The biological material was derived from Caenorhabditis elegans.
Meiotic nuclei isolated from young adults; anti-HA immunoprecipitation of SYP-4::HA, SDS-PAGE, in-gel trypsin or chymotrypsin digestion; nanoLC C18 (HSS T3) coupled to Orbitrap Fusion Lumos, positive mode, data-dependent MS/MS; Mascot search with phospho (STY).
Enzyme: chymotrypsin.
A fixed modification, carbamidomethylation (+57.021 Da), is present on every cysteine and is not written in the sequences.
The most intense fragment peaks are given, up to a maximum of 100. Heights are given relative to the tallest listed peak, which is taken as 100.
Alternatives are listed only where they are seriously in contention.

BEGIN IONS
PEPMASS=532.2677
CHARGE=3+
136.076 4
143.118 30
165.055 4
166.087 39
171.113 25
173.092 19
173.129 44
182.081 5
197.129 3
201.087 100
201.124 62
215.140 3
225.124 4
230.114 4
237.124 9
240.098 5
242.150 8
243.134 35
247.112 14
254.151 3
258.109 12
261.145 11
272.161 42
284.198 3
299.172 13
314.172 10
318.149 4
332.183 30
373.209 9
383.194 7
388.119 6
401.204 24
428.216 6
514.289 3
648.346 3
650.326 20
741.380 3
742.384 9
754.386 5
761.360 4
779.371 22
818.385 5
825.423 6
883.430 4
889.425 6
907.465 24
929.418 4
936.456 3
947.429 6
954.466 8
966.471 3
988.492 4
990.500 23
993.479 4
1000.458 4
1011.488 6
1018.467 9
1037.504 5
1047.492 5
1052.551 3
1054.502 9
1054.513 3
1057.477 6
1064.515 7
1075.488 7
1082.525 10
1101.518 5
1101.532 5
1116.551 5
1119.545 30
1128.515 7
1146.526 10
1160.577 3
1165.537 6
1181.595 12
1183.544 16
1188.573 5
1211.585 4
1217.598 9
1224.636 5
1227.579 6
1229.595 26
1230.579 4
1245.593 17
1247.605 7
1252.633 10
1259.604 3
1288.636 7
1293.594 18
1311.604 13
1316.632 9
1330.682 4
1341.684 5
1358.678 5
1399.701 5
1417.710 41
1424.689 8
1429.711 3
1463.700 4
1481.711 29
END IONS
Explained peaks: 143.118 [a2]; 166.087 [y1]; 171.113 [b2]; 237.124 [y2]; 284.198 [b3]; 299.172 [int. GIQ]; 428.216 [int. GIQE]; 650.326 [y5]; 761.360 [y6-H2O]; 779.371 [y6]; 907.465 [y7]; 990.500 [y8-CH4SO]; 1054.502 [y8]; 1119.545 [y9-CH4SO]; 1165.537 [y9-H2O]; 1183.544 [y9]; 1247.605 [y10-CH4SO]; 1293.594 [y10-H2O]; 1311.604 [y10]; 1330.682 [a11]; 1358.678 [b11]; 1417.710 [y12-CH4SO]; 1424.689 [y11]; 1429.711 [b12]; 1463.700 [y12-H2O]; 1481.711 [y12]
Rank 1: LGIQEM[Oxidation]KERQEAF
Reliability: 0.99
Competing matches: none close
Mass error: -0.5 ppm
Matched intensity: 35%
Bond coverage: 10 of 12